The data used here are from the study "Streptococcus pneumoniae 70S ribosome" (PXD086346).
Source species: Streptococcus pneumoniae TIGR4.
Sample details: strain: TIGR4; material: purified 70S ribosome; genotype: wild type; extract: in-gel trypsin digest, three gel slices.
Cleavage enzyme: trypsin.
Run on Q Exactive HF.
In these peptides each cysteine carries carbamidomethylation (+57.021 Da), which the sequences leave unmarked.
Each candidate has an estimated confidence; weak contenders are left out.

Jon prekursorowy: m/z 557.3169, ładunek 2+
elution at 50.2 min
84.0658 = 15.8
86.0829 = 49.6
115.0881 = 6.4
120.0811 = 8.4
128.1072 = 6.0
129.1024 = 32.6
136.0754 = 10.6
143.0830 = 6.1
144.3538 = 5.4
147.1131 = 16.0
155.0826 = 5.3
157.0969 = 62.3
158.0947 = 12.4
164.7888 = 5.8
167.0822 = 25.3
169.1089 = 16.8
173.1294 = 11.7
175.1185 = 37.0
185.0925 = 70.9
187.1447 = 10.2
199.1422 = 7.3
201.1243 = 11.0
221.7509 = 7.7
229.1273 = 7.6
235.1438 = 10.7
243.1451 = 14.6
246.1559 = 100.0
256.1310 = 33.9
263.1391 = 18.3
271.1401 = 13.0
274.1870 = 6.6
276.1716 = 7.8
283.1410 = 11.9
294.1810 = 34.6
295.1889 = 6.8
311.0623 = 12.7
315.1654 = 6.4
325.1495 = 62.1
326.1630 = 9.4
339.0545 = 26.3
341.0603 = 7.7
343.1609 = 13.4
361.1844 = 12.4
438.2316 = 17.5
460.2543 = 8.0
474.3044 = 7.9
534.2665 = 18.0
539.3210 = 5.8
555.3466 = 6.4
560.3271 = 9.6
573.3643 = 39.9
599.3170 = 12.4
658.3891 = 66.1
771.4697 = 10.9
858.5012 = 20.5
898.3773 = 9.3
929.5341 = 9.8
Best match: [Acetyl]-AAASIVVVDAR
Probability: 90%
Error: +0.2 ppm
Bonds covered: 8 of 10
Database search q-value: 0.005
Protein: Large ribosomal subunit protein uL10 (rplJ, P66050)
Position in protein: 22-32
Species: Streptococcus pneumoniae
Neutral mass: 1112.619 Da
Residues the ladder does not order: A1-A2
Fragment annotation:
84.0658 = 15.8 <?>
86.0829 = 49.6 <?>
115.0881 = 6.4 <internal-AA-28>
120.0811 = 8.4 <?>
128.1072 = 6.0 <?>
129.1024 = 32.6 <?>
136.0754 = 10.6 <?>
143.0830 = 6.1 <internal-AA>
144.3538 = 5.4 <?>
147.1131 = 16.0 <?>
155.0826 = 5.3 <?>
157.0969 = 62.3 <a2>
158.0947 = 12.4 <y1-17>
164.7888 = 5.8 <?>
167.0822 = 25.3 <b2-18>
169.1089 = 16.8 <?>
173.1294 = 11.7 <internal-SI-28>
175.1185 = 37.0 <y1>
185.0925 = 70.9 <b2>
187.1447 = 10.2 <?>
199.1422 = 7.3 <internal-VV>
201.1243 = 11.0 <internal-SI>
221.7509 = 7.7 <?>
229.1273 = 7.6 <y2-17>
235.1438 = 10.7 <?>
243.1451 = 14.6 <?>
246.1559 = 100.0 <y2>
256.1310 = 33.9 <b3>
263.1391 = 18.3 <?>
271.1401 = 13.0 <?>
274.1870 = 6.6 <?>
276.1716 = 7.8 <?>
283.1410 = 11.9 <?>
294.1810 = 34.6 <?>
295.1889 = 6.8 <?>
311.0623 = 12.7 <?>
315.1654 = 6.4 <a4>
325.1495 = 62.1 <b4-18>
326.1630 = 9.4 <?>
339.0545 = 26.3 <?>
341.0603 = 7.7 <?>
343.1609 = 13.4 <b4>
361.1844 = 12.4 <y3>
438.2316 = 17.5 <b5-18>
460.2543 = 8.0 <y4>
474.3044 = 7.9 <?>
534.2665 = 18.0 <?>
539.3210 = 5.8 <?>
555.3466 = 6.4 <?>
560.3271 = 9.6 <?>
573.3643 = 39.9 <?>
599.3170 = 12.4 <?>
658.3891 = 66.1 <y6>
771.4697 = 10.9 <y7>
858.5012 = 20.5 <y8>
898.3773 = 9.3 <?>
929.5341 = 9.8 <y9>